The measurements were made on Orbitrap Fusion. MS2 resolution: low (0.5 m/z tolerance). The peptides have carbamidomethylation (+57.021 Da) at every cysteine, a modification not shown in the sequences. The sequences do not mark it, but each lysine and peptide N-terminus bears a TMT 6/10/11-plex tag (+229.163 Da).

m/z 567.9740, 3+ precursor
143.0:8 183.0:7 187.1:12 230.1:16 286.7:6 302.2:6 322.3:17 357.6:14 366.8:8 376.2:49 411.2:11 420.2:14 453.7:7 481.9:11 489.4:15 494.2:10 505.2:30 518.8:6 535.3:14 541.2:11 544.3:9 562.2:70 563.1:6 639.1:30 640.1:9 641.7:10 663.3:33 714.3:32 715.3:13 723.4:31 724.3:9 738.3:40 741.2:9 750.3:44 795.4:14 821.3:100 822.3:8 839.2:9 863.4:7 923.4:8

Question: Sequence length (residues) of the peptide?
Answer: Length: 11 residues.

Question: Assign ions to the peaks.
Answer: 366.8: y5-H2O^2, 376.2: y1, 411.2: b5-H2O^2, 420.2: b5^2, 505.2: y2, 535.3: precursor-H3PO4^3, 541.2: b3-H3PO4, 544.3: y3-H2O, 562.2: y3, 563.1: y3 M+1, 639.1: b3, 640.1: b3 M+1, 663.3: y4, 738.3: b4, 750.3: y5, 821.3: b5-H2O, 822.3: b5-H2O M+1, 839.2: b5, 863.4: y6

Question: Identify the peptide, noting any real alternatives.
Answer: S[Phospho]LEVTISTGEK
Probability: 99%

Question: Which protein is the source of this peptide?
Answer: Pyrin (MEFV, O15553), residues 242 to 252.

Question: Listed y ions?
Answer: y1, y2, y3, y4, y5 and y6.

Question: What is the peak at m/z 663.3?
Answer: The ion y4 accounts for m/z 663.3: the last 4 residues (TGEK), charge 1+.